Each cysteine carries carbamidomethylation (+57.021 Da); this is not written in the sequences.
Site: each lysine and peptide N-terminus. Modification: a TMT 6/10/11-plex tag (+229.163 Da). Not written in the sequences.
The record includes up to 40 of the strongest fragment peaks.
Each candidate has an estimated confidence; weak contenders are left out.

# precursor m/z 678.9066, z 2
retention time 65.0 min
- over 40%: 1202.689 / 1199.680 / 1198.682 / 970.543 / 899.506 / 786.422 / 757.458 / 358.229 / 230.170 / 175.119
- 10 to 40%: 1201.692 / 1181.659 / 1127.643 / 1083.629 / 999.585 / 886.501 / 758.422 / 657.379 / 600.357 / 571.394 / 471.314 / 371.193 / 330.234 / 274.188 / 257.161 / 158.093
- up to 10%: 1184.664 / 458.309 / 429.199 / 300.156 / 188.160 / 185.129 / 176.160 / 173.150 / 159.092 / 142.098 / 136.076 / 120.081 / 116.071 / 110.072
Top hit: QLEGEIAIVR, probability 99%
PTMs: only the fixed ones | Calculated mass: 1355.7976 Da | Precursor mass error: +0.8 ppm | Explained intensity: 70% | Backbone bonds with an ion: 9 of 9 | Protein: 2-oxoglutarate dehydrogenase, mitochondrial (Ogdh1, A8JNU6) | Position in protein: 912-921 | Neutral mass: 1355.799 Da | Stretches of unproven order: none
What each peak is:
b5	786.422
y1	175.119
b7	970.543
tag ion	230.170
b1	358.229
b6	899.506
y7	757.458
y9	999.585
a1	330.234
y8	886.501
y5	571.394
b3	600.357
y2-NH3	257.161
b2	471.314
a5	758.422
y1-NH3	158.093
b4	657.379
b8	1083.629
y2	274.188
internal GEIA	371.193
internal LEGE	429.199
y4	458.309
internal IA	185.129
internal LEG	300.156

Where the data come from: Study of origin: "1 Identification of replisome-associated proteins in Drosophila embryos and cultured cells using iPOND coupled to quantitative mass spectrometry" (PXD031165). Sampled organism(s): Drosophila melanogaster. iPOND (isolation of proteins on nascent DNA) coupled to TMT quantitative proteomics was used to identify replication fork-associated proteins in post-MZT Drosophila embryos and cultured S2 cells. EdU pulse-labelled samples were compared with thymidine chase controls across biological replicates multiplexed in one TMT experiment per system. Sample details: extract: iPOND streptavidin pull-down of EdU-labelled nascent chromatin; multiplexed conditions: EdU pulse and thymidine chase replicates. Protein digestion was performed with trypsin. Fragmentation was done with HCD.